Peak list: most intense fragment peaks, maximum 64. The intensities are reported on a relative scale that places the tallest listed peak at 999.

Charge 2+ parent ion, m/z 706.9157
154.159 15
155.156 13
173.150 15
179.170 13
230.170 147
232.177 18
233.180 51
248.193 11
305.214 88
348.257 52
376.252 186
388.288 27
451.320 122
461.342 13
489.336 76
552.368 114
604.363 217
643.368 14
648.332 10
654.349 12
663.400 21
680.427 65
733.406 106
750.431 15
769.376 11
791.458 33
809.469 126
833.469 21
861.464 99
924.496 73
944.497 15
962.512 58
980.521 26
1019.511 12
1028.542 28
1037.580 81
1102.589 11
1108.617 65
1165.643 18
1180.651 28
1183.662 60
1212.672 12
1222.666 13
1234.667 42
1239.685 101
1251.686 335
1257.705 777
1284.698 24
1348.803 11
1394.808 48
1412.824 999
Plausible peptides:
  (tmtpro)-ALDEQTK(tmtpro) (very strong)
PTMs: a TMTpro tag on the N-terminus and a TMTpro tag on K7; Elemental formula: C49[13C]14H107N11[15N]4O20; Calculated mass: 1411.8168 Da; Error: +0.0 ppm; Matched intensity: 56%; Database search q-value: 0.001; Taxon: Python bivittatus; Observed mass: 1411.817 Da
Fragment ions: whole tag (305.214); a1 (348.257); b1 (376.252); y1 (451.320); a2 (461.342); b2 (489.336); y2 (552.368); b3 (604.363); y3-NH3 (663.400); y3 (680.427); b4 (733.406); y4-H2O (791.458); y4 (809.469); a5 (833.469); b5 (861.464); y5 (924.496); b6-H2O (944.497); b6 (962.512); y6 (1037.580); p (1412.824)

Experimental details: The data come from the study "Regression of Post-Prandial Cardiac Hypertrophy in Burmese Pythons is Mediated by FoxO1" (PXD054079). In terms of species, the sample is from Python bivittatus. Sample conditions: material: heart ventricle tissue; mixed: pooled feeding timepoints (TMT multiplex). The peptides result from digestion with trypsin. The mass spectrometer used for acquisition was Q Exactive HF-X. Note that fragments of known charge are reported as if singly charged.